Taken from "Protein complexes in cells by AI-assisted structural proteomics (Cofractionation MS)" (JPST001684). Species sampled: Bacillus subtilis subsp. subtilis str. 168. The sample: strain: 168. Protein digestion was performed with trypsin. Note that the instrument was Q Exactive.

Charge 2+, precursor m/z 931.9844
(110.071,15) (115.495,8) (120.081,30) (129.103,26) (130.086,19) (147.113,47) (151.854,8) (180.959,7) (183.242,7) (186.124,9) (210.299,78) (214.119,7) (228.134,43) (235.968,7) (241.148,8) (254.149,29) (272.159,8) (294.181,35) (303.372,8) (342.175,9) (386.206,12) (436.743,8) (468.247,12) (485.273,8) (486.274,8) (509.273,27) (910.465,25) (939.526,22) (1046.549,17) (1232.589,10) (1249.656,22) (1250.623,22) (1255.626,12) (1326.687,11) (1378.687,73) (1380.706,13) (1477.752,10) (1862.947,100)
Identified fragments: no ion series assigned
Suggested sequence: not identified
Observed mass: 1861.954 Da